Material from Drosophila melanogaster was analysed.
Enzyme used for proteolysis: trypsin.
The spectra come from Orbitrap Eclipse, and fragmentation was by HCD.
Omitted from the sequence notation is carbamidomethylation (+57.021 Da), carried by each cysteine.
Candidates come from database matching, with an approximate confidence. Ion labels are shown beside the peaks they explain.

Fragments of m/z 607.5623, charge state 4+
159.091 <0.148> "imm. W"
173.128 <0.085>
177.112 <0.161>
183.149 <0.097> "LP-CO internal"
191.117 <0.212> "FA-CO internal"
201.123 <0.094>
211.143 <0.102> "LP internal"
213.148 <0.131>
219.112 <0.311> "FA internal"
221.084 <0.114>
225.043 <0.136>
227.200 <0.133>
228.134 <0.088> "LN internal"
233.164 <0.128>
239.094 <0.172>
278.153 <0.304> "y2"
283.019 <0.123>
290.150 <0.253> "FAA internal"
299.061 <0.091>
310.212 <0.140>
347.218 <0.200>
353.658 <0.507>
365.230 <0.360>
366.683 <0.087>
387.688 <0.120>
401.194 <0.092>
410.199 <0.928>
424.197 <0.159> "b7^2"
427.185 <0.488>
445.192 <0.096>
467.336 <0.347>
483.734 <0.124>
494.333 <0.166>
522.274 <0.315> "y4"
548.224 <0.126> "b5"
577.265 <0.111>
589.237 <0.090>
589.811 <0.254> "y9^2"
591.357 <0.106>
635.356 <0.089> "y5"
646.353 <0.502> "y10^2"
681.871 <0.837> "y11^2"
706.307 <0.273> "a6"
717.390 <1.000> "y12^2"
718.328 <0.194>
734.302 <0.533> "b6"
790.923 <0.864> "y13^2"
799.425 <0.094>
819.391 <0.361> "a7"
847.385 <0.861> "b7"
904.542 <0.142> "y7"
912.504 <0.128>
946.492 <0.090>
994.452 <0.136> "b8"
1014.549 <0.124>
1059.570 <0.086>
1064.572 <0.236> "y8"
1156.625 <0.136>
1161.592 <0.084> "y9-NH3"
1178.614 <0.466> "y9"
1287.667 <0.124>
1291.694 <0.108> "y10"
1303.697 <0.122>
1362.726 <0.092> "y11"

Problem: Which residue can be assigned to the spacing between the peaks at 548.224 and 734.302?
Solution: The separation is 186.078, consistent with tryptophan (W) at residue mass 186.079.

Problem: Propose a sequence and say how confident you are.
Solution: SSGRCWLFAALNCIRLPFMK (0.99)

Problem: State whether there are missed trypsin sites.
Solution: 2, C-terminal to R4 and R15.

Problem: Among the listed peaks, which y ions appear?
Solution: y2, y4, y5, y7, y8, y9, y10, y11, y12 and y13.